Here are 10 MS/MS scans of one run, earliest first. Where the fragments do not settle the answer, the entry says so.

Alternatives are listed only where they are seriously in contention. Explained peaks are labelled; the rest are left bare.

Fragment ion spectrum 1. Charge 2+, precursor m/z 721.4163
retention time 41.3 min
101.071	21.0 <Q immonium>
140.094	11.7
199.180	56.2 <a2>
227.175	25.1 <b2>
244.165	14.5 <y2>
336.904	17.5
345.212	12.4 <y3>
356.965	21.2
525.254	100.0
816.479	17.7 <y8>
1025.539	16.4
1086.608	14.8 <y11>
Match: LIEAQATGTVLTPK
How sure: very likely

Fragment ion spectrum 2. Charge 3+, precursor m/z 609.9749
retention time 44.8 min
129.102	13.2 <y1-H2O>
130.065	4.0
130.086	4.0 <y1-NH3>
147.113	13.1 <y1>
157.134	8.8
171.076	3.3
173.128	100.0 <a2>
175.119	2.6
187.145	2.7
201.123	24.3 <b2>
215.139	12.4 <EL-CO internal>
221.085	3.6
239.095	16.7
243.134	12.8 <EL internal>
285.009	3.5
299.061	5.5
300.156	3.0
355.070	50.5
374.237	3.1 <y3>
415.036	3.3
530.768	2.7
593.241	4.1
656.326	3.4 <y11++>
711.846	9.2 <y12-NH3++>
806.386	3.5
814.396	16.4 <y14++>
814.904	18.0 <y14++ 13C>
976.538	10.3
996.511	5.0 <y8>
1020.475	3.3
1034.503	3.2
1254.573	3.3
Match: SLSTQDSLNHELENLK
How sure: very likely

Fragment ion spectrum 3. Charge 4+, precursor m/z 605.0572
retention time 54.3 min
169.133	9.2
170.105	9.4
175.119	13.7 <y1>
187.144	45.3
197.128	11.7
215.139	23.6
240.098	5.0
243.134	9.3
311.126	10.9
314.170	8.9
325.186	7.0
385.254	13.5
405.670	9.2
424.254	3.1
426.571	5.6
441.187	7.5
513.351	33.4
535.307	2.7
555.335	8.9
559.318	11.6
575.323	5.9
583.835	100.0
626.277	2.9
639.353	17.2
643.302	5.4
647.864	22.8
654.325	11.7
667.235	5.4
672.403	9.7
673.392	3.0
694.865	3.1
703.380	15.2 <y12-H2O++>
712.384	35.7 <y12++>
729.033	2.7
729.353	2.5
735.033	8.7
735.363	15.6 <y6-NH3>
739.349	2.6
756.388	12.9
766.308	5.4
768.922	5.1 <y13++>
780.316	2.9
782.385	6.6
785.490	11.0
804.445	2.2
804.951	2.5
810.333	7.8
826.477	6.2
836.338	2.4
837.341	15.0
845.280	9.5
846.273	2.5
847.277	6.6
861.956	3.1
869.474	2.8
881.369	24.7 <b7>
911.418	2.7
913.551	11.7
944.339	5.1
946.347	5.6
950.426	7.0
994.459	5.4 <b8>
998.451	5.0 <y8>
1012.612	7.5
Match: EYQELMSLKLALDMEIATYR
How sure: toss-up

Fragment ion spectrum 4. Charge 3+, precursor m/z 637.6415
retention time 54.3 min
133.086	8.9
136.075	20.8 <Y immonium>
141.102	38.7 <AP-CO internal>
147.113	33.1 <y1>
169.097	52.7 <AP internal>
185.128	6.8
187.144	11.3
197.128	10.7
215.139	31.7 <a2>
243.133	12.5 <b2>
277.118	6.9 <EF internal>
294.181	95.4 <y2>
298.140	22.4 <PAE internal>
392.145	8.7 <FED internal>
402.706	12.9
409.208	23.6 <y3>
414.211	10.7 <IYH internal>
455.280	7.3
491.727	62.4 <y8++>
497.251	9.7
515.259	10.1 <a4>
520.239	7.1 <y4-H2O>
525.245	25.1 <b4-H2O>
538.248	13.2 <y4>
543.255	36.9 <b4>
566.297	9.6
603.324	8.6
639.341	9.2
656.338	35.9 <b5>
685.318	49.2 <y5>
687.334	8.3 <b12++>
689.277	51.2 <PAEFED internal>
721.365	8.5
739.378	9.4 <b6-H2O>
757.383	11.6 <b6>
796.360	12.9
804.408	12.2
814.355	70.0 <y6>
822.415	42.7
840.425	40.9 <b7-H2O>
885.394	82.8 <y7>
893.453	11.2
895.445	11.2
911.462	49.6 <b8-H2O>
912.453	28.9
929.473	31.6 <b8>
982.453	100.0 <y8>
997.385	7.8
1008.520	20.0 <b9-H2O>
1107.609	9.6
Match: EIYHITTAPAEFEDFK
How sure: near certain

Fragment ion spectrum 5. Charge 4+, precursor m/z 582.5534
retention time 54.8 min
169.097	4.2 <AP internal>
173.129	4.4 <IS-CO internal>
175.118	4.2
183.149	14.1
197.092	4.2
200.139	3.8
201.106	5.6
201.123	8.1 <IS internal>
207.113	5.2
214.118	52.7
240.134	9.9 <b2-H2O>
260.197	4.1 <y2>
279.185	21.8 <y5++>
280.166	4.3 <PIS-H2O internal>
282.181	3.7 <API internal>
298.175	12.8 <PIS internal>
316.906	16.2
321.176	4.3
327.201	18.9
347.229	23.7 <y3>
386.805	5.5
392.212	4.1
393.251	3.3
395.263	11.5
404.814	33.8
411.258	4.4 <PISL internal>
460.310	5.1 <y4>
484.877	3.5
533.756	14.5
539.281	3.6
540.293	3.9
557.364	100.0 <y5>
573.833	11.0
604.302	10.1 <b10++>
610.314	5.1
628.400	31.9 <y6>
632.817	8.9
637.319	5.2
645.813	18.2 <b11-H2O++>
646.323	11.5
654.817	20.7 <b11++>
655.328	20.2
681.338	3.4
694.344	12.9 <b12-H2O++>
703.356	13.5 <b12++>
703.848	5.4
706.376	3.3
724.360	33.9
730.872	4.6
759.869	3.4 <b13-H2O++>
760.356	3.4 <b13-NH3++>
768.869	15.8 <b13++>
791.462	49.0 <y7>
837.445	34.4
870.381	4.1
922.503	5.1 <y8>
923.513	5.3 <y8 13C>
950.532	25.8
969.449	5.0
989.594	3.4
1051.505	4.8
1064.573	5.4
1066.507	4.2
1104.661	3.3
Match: EKDELLHVQDTPMYAPISLK
How sure: very likely

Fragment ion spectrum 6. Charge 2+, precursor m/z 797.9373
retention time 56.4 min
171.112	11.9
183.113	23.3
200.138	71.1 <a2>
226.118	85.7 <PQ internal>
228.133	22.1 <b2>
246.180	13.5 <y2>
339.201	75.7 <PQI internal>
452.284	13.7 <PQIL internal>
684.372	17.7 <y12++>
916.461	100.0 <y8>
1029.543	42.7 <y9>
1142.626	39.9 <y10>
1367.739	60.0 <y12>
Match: QVPQILPLEESDVK
How sure: very likely

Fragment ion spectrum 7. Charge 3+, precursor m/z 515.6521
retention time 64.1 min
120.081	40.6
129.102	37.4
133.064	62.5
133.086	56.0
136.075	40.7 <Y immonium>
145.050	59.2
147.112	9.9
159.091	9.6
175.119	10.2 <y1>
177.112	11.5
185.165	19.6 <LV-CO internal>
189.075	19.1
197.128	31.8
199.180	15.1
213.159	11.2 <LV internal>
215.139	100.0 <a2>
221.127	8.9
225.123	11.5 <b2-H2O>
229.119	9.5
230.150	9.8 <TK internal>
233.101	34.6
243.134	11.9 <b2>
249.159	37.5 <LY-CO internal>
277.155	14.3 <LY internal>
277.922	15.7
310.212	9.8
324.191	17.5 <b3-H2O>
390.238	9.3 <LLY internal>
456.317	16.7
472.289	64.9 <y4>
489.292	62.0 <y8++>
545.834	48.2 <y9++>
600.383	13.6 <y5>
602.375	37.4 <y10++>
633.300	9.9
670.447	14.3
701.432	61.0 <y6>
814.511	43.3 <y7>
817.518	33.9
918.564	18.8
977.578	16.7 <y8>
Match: ELVLLYLTKPLSR
How sure: near certain

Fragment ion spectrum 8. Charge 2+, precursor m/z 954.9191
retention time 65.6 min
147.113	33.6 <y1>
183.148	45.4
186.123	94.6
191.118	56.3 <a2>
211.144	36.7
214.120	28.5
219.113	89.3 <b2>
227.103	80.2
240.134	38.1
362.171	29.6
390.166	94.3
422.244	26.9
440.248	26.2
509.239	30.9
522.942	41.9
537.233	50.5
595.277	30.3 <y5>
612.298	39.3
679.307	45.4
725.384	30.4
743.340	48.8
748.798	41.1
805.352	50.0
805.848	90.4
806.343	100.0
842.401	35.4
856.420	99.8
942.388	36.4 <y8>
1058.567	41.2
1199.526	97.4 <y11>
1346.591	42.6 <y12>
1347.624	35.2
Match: AFESQFGSLESMGFEDK
How sure: very likely

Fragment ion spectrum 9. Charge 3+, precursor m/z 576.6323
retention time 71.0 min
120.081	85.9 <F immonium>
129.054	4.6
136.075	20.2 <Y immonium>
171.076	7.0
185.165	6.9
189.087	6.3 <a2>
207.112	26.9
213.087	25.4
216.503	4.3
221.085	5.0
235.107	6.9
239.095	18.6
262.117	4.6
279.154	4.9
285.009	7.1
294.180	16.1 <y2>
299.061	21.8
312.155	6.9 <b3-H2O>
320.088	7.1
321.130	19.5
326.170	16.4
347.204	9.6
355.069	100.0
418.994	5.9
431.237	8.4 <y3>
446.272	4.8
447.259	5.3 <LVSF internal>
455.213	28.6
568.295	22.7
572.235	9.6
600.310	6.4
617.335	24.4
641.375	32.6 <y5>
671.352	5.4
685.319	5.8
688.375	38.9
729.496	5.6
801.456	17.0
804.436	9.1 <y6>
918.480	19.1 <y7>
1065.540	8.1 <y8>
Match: ESLVSFFNYPLHFK
How sure: very likely

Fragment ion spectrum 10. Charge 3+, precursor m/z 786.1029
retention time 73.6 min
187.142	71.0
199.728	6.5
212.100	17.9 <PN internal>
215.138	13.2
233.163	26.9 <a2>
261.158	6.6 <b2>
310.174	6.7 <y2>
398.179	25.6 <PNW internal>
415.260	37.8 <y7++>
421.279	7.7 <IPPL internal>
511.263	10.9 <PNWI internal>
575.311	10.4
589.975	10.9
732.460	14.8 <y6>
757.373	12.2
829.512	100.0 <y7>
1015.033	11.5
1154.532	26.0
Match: LFPNWIKPSDSEIPPLLVYK
How sure: toss-up

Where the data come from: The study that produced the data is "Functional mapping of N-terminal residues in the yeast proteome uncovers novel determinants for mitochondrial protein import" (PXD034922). organism=Saccharomyces cerevisiae. Recorded for this sample: strain: BY4741; material: cells; genotype: NAT3-protein A tagged; treatment: bait Nat3p (NatB); extract: IgG affinity purification of translating ribosomes (sel-TRAP). Peptides were produced with trypsin as the protease. MS/MS on Q Exactive, fragmentation by HCD.